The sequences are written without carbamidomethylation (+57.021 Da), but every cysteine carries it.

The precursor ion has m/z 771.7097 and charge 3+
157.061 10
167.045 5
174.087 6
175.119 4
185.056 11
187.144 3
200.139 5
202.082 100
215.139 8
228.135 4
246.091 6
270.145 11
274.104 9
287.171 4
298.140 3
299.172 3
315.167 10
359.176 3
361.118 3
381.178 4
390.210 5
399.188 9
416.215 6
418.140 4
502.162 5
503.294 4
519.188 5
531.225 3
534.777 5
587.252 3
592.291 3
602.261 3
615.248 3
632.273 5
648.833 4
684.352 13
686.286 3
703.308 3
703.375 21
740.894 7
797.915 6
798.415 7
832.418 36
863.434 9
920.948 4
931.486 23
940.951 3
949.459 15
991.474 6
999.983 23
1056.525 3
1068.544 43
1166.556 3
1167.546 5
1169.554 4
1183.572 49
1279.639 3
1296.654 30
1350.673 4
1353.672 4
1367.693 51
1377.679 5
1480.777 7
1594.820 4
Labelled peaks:
- 175.119: y1
- 390.210: y3
- 503.294: y4
- 703.375: y6
- 832.418: y7
- 931.486: y8
- 1068.544: y9
- 534.777: y9^2
- 1183.572: y10
- 592.291: y10^2
- 1296.654: y11
- 648.833: y11^2
- 1367.693: y12
- 684.352: y12^2
- 1480.777: y13
- 740.894: y13^2
- 1594.820: y14
- 797.915: y14^2
- 863.434: y15^2
- 920.948: y16^2
- 949.459: y17^2
- 999.983: y18^2
- 1056.525: y19^2
- 202.082: b2
- 315.167: b3
- 416.215: b4
- 1166.556: y10-17
- 1279.639: y11-17
- 1350.673: y12-17
- 940.951: y17-17^2
- 991.474: y18-17^2
- 185.056: b2-17
- 298.140: b3-17
- 399.188: b4-17
- 174.087: a2
- 287.171: a3
- 187.144: int. IT-28
- 200.139: int. NI-28
- 215.139: int. IT
- 228.135: int. NI
- 246.091: int. MN
- 274.104: int. TGD
- 299.172: int. NIA
- 359.176: int. MNI
- 361.118: int. DMN
- 418.140: int. GDMN
- 798.415: y14^2 iso1
Sequence: SNITGDMNIAIDHVEGE[Methyl]LTNR
Certainty: fairly confident, 85%
Also possible: other, doubtful, 15%
Modified residues: methylation on E17 | Calculated mass: 2312.1067 Da | Error: +0.3 ppm | Intensity explained: 88% | Bonds covered: 17 of 20 | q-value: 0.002 | From protein: T9SS type A sorting domain-containing protein (Fjoh_3108, A5FF99) | Organism: Flavobacterium johnsoniae | Precursor neutral mass: 2312.107 Da | Residues the ladder does not order: S1-N2, G16-E17, T19-N20

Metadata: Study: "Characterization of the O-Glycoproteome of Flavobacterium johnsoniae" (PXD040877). The sample comes from Flavobacterium johnsoniae UW101. Experimental condition: strain: UW101; extract: SDS-PAGE gel bands, trypsin digest. For digestion, trypsin was used. Acquisition was done on Orbitrap Fusion Lumos.